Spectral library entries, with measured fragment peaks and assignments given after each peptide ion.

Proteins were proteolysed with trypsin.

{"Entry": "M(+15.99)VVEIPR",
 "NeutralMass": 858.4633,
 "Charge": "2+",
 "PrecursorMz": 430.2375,
 "msms": [[103.123, 255], [110.073, 623], [120.081, 358], [129.100, 756], [130.075, 189], [136.075, 1000], [149.047, 109], [155.112, 285], [171.103, 138], [175.119, 173, "y1"], [185.132, 92], [203.102, 131], [219.118, 611, "a2"], [229.137, 94], [244.162, 168], [247.112, 120, "b2"], [255.146, 178, "y2-NH3"], [272.168, 214, "y2"], [285.211, 124], [293.228, 235], [338.182, 120], [342.018, 158], [346.171, 112], [347.307, 148], [360.029, 332], [372.718, 344], [385.253, 242, "y3"], [442.276, 93], [514.299, 404, "y4"], [539.331, 496], [587.301, 114], [613.367, 899, "y5"], [687.373, 323], [712.437, 150, "y6"], [722.420, 604], [789.489, 828], [795.477, 153], [805.434, 103], [823.450, 109], [859.466, 293, "precursor"]]}
Match probability: 99%

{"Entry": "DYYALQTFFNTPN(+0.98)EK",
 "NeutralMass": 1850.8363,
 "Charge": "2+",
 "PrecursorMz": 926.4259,
 "msms": [[129.101, 343, "y1-H2O"], [136.076, 1000, "imm Y"], [147.113, 188, "y1"], [173.128, 741], [201.123, 633], [235.108, 183, "internal-YA"], [251.103, 710, "a2"], [276.155, 162, "y2"], [279.098, 711, "b2"], [300.183, 131], [330.166, 174], [360.211, 171], [391.181, 112, "y3"], [397.156, 147], [401.240, 114], [426.165, 114], [429.235, 152], [431.264, 120], [442.161, 996, "b3"], [470.227, 186, "y4-H2O"], [488.237, 797, "y4"], [513.198, 664, "b4"], [588.296, 228], [626.286, 141, "b5"], [703.326, 265, "y6"], [714.415, 201], [753.343, 116], [781.345, 128], [820.427, 133], [827.351, 138], [850.398, 351, "y7"], [949.464, 168], [997.468, 423, "y8"], [1080.504, 121, "y9-H2O"], [1098.514, 666, "y9"], [1191.540, 126], [1209.554, 400, "y10-NH3"], [1226.573, 380, "y10"], [1339.658, 317, "y11"], [1410.694, 217, "y12"]]}
Match probability: 95%

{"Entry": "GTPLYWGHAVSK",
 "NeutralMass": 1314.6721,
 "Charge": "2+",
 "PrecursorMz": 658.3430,
 "msms": [[110.070, 120, "imm H"], [115.083, 54], [120.081, 56], [131.082, 133, "a2"], [136.076, 113, "imm Y"], [147.107, 137], [156.129, 50], [159.082, 106], [171.105, 59], [174.158, 100], [183.149, 552, "internal-PL-CO"], [211.144, 387, "internal-PL"], [225.135, 74], [234.145, 200, "y2"], [238.119, 170, "b3-H2O"], [256.139, 58], [257.196, 416], [266.129, 62], [333.211, 65, "y3"], [365.194, 57, "internal-GHAV"], [374.208, 127, "internal-PLY"], [404.247, 92, "y4"], [452.206, 76, "internal-WGHA"], [541.312, 96, "y5"], [551.274, 109], [598.333, 356, "y6"], [615.266, 110], [640.338, 77], [714.336, 158], [754.370, 89, "internal-PLYWGH"], [784.411, 608, "y7"], [801.361, 57], [825.407, 124], [924.474, 116], [929.467, 83, "y8-H2O"], [947.474, 1000, "y8"], [1060.558, 301, "y9"], [1060.563, 66], [1157.614, 652, "y10"], [1297.680, 80]]}
Match probability: 99%